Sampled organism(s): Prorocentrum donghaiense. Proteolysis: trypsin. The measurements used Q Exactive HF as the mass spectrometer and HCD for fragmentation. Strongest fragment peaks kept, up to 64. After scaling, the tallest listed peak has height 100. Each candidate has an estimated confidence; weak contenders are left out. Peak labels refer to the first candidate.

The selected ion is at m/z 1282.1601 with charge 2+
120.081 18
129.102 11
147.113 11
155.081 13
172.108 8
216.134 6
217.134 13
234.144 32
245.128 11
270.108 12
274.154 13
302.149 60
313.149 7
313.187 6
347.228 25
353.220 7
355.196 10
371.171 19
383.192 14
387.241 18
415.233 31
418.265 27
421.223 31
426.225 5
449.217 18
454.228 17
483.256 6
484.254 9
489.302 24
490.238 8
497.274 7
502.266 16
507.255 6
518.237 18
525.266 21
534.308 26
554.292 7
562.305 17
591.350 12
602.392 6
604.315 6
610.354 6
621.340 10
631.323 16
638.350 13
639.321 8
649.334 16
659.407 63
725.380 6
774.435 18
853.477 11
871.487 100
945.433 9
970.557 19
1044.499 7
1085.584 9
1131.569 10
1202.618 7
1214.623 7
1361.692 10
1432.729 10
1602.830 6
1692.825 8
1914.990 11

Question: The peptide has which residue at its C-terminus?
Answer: K (lysine).

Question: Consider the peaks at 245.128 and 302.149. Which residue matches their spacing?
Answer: It works out to 57.021, which fits glycine (G) (residue mass 57.021).

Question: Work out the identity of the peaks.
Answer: 120.08 is imm. F, 129.10 is y1-H2O, 147.11 is y1, 155.08 is int(PG), 216.13 is y2-H2O, 217.13 is a2, 234.14 is y2, 245.13 is b2, 270.11 is int(PN(deam)G), 274.15 is a3, 302.15 is b3, 313.19 is int(PSK), 347.23 is y3, 383.19 is int(PN(deam)GL), 418.27 is y4, 454.23 is int(PN(deam)GLA), 489.30 is y5, 525.27 is int(PN(deam)GLAA), 602.39 is y6, 659.41 is y7, 774.44 is y8, 853.48 is y9-H2O, 871.49 is y9, 970.56 is y10, 1085.58 is y11, 1202.62 is b12, 1214.62 is y12, 1361.69 is y13, 1432.73 is y14, 1602.83 is y16, 1692.83 is b16

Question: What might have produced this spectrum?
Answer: FPGM(ox)LSPSKGIAFEDVPN(deam)GLAALSK 85%; or FPGMLSP(ox)SKGIAFEDVPN(deam)GLAALSK 5%

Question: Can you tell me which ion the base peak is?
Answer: For m/z 871.487, the assignment is y9: the last 9 residues (PNGLAALSK), charge 1+.

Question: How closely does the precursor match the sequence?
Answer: Computed m/z 1282.1593, giving +0.7 ppm error.